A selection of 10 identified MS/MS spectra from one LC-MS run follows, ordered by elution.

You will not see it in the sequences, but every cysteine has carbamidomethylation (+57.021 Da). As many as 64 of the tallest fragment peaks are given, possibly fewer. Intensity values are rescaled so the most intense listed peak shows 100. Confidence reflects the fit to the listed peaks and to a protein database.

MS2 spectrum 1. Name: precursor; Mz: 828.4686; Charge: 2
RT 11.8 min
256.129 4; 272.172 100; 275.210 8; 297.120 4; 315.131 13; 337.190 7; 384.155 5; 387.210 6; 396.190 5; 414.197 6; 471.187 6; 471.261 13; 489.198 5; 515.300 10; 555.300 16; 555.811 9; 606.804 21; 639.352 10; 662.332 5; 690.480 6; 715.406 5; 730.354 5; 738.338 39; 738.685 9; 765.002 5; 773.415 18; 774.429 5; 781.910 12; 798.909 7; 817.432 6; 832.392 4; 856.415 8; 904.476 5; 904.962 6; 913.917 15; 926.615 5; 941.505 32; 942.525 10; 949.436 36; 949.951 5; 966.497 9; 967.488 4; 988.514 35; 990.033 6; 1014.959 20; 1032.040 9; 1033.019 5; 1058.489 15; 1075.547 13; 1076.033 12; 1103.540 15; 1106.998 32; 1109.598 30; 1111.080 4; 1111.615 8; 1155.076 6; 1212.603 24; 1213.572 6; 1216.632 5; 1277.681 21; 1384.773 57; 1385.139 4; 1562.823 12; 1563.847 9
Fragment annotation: y2+ 272.172, y7+ 730.354, y9+ 966.497, y10+ 1103.540, y11+ 1216.632, b6+ 690.480, b8+ 926.615, b13+ 1384.773, y9-NH3+ 949.436
Best hit: KVVLLHHVAGSQDPR [90%]
Mods: none
Elemental formula: C73H122N24O20
From protein: Conserved domain protein (MXAN_3291, Q1D783)
Position in protein: 138-152
Measured neutral mass: 1654.923 Da
Order not shown by the fragments: K1-L4, H7-V8, A9-D13, P14-R15

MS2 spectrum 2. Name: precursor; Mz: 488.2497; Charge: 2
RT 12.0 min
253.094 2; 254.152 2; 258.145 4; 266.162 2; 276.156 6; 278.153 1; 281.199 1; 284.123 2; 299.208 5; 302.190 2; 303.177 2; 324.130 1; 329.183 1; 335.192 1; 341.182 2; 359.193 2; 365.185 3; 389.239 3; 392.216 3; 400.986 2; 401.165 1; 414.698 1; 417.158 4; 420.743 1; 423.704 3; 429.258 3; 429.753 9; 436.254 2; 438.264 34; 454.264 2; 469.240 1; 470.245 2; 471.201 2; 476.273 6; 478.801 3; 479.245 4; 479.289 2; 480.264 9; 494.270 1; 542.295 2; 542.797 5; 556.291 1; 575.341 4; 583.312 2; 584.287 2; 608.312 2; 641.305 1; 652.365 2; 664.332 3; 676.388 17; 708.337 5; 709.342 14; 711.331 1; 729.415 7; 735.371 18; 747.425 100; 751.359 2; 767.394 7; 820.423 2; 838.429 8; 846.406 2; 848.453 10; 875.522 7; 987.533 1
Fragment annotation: y3+ 335.192, y4+ 392.216, y6+ 652.365, y7+ 767.394, y8+ 838.429, b3+ 324.130, b4+ 471.201, b5+ 584.287, b6+ 641.305, y8-H2O+ 820.423, a5+ 556.291, prec-H2O++ 479.245
Best hit: HADFIGSTK [90%]
Mods: none
Elemental formula: C43H66N12O14
From protein: Quinolinate synthase (nadA, Q1D951)
Position in protein: 209-217
Measured neutral mass: 974.485 Da
Order not shown by the fragments: S7-K9
Likely co-fragmented peptide: VKATVSLEK (2+, m/z 487.80): y2+ 276.156, b3+ 299.208, y3+ 389.239, y4+ 476.273, y5+ 575.341, y6+ 676.388, y7+ 747.425, y8+ 875.522

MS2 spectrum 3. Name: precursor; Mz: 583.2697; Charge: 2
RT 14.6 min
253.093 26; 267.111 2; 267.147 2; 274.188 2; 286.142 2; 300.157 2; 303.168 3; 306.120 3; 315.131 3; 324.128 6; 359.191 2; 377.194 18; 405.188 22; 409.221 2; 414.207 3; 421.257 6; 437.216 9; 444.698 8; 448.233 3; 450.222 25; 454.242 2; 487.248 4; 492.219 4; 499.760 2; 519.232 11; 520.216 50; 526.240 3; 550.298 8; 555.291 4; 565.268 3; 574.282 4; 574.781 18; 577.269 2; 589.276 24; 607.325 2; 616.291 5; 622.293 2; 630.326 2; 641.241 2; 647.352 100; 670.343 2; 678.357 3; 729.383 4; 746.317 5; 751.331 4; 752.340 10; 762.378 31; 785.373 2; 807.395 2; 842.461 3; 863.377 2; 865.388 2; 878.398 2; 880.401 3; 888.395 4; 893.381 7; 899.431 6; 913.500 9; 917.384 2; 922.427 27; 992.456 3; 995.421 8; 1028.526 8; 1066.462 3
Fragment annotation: y4+ 492.219, y5+ 589.276, y6+ 752.340, y7+ 880.401, y8+ 995.421, y9+ 1066.462, b3+ 286.142, b5+ 577.269, y7-NH3+ 863.377
Best hit: VADQYPMADR [90%]
Mods: none
Elemental formula: C49H76N14O17S
From protein: OB-fold nucleic acid binding domain protein (MXAN_2808, Q1D8J8)
Position in protein: 222-231
Measured neutral mass: 1164.525 Da
Order not shown by the fragments: M7-R10

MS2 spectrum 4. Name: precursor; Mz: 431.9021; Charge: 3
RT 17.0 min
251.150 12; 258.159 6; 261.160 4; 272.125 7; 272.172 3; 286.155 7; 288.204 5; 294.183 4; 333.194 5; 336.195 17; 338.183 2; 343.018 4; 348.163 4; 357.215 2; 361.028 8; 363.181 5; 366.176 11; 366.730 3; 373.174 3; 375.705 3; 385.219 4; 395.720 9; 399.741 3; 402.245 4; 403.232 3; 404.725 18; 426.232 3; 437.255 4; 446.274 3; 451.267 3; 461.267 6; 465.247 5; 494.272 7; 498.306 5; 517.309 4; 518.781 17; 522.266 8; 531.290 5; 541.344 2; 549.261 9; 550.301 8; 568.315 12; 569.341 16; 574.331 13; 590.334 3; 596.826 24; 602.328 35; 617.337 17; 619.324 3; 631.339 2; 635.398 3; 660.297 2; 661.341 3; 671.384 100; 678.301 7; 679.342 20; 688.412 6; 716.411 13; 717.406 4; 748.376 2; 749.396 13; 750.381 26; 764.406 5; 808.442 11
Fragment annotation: y4+ 446.274, y5+ 517.309, y6+ 574.331, y7+ 671.384, y7++ 336.195, y8+ 808.442, y8++ 404.725, y9++ 461.267, y10++ 518.781, y11++ 568.315, y12++ 596.826, b4+ 373.174, y8-H2O++ 395.720, prec-NH3+++ 426.232, int. IH 251.150, int. GVD 272.125, int. DIH 366.176, int. VDIH 465.247
Best hit: TGVDIHPGATIGR [99%]
Mods: none
Elemental formula: C55H92N18O18
From protein: Serine O-acetyltransferase (MXAN_1572, Q1DBZ9)
Position in protein: 158-170
Measured neutral mass: 1292.684 Da
Order not shown by the fragments: T10-R13

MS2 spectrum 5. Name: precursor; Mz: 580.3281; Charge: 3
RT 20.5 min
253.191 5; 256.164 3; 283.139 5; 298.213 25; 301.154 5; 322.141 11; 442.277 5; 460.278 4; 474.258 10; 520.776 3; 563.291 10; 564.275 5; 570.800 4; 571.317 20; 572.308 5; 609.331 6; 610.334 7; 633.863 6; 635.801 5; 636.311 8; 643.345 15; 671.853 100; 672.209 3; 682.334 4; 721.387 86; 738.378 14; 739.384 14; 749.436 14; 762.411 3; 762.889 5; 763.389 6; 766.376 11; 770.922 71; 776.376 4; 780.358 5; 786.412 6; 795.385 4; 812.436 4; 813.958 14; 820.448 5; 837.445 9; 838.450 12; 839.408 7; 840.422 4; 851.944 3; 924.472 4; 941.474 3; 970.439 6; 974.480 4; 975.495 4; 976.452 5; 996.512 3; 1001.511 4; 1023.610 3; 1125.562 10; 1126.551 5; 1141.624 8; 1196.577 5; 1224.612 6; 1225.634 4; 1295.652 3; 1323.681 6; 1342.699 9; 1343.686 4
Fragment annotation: y4+ 460.278, y10+ 1141.624, y10++ 571.317, y12++ 643.345, y13+ 1342.699, y13++ 671.853, y14++ 721.387, y15++ 770.922, b3+ 298.213, y15-NH3++ 762.411, int. VVG 256.164, int. VGGS 301.154
Best hit: VVVVGGSPAVREELEAK [90%]
Mods: none
Elemental formula: C76H131N21O25
From protein: DUF2325 domain-containing protein (MXAN_2573, Q1D981)
Position in protein: 114-130
Measured neutral mass: 1737.962 Da
Order not shown by the fragments: G6-S7, P8-E13, L14-K17

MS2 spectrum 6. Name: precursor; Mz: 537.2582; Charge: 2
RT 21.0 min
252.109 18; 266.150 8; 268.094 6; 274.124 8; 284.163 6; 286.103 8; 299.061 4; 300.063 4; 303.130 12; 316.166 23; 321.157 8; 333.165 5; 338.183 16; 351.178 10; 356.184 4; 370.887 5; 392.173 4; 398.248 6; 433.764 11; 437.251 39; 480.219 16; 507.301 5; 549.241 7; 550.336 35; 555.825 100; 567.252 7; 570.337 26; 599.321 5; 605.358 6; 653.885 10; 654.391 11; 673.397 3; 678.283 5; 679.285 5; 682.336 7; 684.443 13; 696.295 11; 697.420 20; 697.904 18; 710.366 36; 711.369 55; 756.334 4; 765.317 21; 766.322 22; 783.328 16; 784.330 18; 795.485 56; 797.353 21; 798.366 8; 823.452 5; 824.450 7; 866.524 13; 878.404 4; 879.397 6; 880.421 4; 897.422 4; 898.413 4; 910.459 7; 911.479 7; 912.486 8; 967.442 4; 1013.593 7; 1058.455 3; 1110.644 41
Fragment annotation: y5+ 682.336, y6+ 797.353, y7+ 910.459
Best hit: YLDYCIAR [90%]
Mods: only the fixed ones
Elemental formula: C48H72N12O14S
From protein: Non-ribosomal peptide synthase MxcG (MXAN_3643, Q1D693)
Position in protein: 1429-1436
Measured neutral mass: 1072.502 Da
Order not shown by the fragments: Y4-R8

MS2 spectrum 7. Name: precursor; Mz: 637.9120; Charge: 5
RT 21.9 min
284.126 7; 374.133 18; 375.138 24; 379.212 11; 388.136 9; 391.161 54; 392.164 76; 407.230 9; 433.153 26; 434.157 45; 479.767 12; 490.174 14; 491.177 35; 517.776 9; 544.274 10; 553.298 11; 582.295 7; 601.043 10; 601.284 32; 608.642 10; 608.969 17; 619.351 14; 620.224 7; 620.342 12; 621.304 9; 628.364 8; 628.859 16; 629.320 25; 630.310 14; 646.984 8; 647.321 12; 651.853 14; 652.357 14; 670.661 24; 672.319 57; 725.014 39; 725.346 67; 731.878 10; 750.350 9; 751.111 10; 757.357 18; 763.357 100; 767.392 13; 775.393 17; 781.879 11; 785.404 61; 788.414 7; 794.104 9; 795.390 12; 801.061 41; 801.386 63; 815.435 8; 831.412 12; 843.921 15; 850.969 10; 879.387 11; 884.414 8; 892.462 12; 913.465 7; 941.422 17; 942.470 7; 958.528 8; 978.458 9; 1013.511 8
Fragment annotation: y3+ 407.230, y14++ 731.878, y15++ 775.393, y16++ 843.921, y17+++ 608.642, y18+++ 646.984, y19+++ 670.661, y20+++ 725.014, y21+++ 763.357, y22+++ 801.061, b6+ 672.319, b7+ 785.404, b9+ 1013.511, b13++ 750.350, b17++ 941.422, b7-H2O+ 767.392, y18+++ isotope 647.321, y20+++ isotope 725.346
Best hit: ALKDDEIIDYADHHSGTMGTRPGAINPYK [90%]
Mods: none
Elemental formula: C138H213N39O46S
From protein: SpoVR-like protein (MXAN_5828, Q1D058)
Position in protein: 288-316
Measured neutral mass: 3184.524 Da
Order not shown by the fragments: A1-E6, G16-T17, M18-N26, P27-K29

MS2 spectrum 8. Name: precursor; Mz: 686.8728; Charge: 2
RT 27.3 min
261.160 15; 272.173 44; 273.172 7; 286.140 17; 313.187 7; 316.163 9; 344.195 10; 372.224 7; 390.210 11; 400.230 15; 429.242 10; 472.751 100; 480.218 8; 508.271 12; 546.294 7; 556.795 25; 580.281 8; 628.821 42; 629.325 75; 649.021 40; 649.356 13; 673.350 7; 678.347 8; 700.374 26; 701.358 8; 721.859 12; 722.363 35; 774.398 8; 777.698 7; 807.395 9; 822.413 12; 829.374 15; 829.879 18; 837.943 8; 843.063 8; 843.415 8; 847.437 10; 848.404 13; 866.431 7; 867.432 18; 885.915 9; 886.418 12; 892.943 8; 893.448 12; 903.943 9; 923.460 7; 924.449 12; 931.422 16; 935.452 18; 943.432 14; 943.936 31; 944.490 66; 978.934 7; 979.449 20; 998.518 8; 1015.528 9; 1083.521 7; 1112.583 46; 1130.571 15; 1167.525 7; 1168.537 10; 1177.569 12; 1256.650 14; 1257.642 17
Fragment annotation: y4+ 400.230, y7+ 700.374, y8+ 847.437, y9+ 944.490, y9++ 472.751, y10+ 1015.528, y10++ 508.271, y11+ 1112.583, y11++ 556.795, b2+ 261.160, b4+ 429.242, int. APF 316.163
Best hit: FIPAPFATQPGAR [99%]
Mods: none
Elemental formula: C65H97N17O16
From protein: Non-ribosomal peptide synthetase/polyketide synthase (MXAN_3779, Q1D5W2)
Position in protein: 6179-6191
Measured neutral mass: 1371.731 Da
Order not shown by the fragments: F1-I2, A7-Q9, P10-R13

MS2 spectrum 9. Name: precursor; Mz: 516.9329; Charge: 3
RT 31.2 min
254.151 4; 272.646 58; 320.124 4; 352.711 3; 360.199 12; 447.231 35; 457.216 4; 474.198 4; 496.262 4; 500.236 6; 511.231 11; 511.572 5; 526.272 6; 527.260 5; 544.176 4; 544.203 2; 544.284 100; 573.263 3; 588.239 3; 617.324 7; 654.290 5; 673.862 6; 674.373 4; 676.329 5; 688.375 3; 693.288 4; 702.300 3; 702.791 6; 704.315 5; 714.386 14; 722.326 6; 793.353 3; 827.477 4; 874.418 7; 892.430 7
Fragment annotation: y4+ 360.199, y5+ 447.231, y6+ 544.284, y6++ 272.646, y8+ 714.386, y9+ 827.477, b7+ 722.326, b9+ 892.430, y6-H2O+ 526.272, y6-NH3+ 527.260, b5-H2O+ 474.198, b6-H2O+ 573.263, b7-H2O+ 704.315, b9-H2O+ 874.418, int. FGD 320.124
Best hit: ATFGDVMLGIPSGGAR [90%]
Mods: none
Elemental formula: C67H109N19O21S
Measured neutral mass: 1547.777 Da
Order not shown by the fragments: A1-M7, G13-R16

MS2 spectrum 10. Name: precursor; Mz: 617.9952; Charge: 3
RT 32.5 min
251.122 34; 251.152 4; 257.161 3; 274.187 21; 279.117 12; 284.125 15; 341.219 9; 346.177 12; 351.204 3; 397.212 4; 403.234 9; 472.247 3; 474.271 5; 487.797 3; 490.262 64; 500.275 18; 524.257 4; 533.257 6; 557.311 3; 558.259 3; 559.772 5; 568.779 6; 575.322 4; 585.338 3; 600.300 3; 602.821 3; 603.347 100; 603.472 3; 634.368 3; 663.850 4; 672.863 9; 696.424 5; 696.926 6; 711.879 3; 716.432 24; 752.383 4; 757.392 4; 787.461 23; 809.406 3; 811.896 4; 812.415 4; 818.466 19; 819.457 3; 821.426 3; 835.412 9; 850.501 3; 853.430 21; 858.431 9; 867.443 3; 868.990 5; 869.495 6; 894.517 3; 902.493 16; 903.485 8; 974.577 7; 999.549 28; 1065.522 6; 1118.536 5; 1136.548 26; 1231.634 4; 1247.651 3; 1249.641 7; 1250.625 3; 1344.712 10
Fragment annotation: y2+ 274.187, y3+ 403.234, y4+ 490.262, y5+ 603.347, y6+ 716.432, y7+ 787.461, y8+ 902.493, y9+ 999.549, y9++ 500.275, y11+ 1247.651, y12+ 1344.712, y12++ 672.863, b2+ 279.117, b6+ 752.383, b7+ 853.430, b9+ 1065.522, b9++ 533.257, b10+ 1136.548, b10++ 568.779, b11+ 1249.641, y2-NH3+ 257.161, y4-H2O+ 472.247, y5-H2O+ 585.338, y12-H2O++ 663.850, b7-H2O+ 835.412, b9-H2O++ 524.257, b10-H2O+ 1118.536, b10-H2O++ 559.772, b11-H2O+ 1231.634, a2+ 251.122, int. PDA 284.125, int. PFT 346.177, int. PDAI 397.212, int. TKPF 474.271, int. PFTPD 558.259
Best hit: FMTKPFTPDAILSEVR [99%]
Mods: none
Elemental formula: C85H134N20O24S
From protein: Chemotaxis protein CheY (MXAN_6965, Q1CWZ3)
Position in protein: 102-117
Measured neutral mass: 1850.964 Da
Order not shown by the fragments: F1-M2, T3-K4, V15-R16

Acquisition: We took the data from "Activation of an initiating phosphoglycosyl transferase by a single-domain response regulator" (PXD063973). In terms of species, the sample is from Myxococcus xanthus DK 1622. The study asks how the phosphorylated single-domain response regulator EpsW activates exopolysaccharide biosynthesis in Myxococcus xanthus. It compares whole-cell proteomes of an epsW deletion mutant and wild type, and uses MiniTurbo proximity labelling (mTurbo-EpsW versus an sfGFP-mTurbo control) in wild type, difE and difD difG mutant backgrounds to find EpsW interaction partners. Digested with trypsin. Instrument and fragmentation method: Orbitrap Exploris 480, HCD.